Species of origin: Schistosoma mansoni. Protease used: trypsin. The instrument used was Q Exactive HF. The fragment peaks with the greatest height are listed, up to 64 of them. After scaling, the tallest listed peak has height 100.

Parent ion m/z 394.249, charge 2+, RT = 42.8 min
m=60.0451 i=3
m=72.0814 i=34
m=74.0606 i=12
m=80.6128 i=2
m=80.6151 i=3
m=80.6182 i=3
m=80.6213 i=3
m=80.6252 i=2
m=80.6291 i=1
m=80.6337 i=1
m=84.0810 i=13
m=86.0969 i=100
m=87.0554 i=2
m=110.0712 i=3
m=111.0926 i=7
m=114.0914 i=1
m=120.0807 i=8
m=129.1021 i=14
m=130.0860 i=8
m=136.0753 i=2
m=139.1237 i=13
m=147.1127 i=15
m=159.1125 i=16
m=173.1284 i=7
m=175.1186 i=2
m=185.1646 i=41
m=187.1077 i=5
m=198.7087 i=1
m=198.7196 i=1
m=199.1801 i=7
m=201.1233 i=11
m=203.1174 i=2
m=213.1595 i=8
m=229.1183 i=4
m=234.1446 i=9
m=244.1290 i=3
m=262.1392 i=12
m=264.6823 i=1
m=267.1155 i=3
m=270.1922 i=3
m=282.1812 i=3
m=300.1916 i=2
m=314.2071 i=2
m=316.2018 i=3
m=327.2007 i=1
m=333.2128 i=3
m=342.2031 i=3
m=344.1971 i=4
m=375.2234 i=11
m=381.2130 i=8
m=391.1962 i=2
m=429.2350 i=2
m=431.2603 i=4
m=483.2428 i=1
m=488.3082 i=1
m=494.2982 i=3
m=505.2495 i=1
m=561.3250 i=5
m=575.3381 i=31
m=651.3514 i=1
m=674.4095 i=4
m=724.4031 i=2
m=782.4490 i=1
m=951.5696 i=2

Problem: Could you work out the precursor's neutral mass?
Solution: 786.483 Da, calculated as (m/z − 1.00728) × 2.

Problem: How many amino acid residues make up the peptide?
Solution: Residues: 7.

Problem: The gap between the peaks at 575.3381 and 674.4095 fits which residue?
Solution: Subtraction gives 99.0714, which matches the residue mass of valine (V) (99.0684).

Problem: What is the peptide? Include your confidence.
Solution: LVSLLDK [high, 99%]

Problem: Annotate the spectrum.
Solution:
60.0451 → S immonium
72.0814 → V immonium
84.0810 → K-NH3 immonium
86.0969 → L/I immonium
129.1021 → y1-H2O
130.0860 → y1-NH3
147.1127 → y1
159.1125 → internal VS-CO
173.1284 → internal SL-CO
185.1646 → a2
187.1077 → internal VS
201.1233 → internal SL
213.1595 → b2
229.1183 → internal LD
244.1290 → y2-H2O
262.1392 → y2
282.1812 → b3-H2O
300.1916 → b3
314.2071 → internal SLL
342.2031 → internal LLD
375.2234 → y3
429.2350 → internal SLLD
488.3082 → y4
575.3381 → y5
674.4095 → y6

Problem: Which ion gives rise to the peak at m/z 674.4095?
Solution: m/z 674.4095 is identified as y6, representing the last 6 residues (VSLLDK), charge 1+.

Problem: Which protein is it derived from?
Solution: Glycos_transf_1 domain-containing protein (A0A5K4F0U1), residues 73 to 79.